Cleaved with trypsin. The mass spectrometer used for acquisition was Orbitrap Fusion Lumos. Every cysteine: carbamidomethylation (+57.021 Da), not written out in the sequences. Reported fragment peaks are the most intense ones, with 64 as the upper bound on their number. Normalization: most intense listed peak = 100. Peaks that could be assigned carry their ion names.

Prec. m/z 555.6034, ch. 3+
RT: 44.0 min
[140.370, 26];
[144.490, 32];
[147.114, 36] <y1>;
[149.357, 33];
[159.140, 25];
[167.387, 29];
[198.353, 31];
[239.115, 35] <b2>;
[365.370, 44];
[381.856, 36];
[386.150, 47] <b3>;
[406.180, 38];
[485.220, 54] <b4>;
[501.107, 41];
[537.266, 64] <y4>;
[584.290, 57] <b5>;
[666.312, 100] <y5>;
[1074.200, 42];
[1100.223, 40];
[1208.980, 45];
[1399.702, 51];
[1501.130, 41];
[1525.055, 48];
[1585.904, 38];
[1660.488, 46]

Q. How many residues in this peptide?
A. It has 14 residues.

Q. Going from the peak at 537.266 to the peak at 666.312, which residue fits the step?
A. The gap equals 129.046 and corresponds to glutamate (E), which has a residue mass of 129.043.

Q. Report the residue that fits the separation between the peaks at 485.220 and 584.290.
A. Peak-to-peak difference 99.070; matches valine (V), residue mass 99.068.

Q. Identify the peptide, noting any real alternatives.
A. {"THM[Oxidation]VVSNTLEDFQK": "99%"}

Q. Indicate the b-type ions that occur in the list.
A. b2, b3, b4 and b5.

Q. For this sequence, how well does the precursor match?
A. Compared with the calculated m/z (555.6031), the error amounts to +0.5 ppm.

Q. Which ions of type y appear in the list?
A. y1, y4 and y5.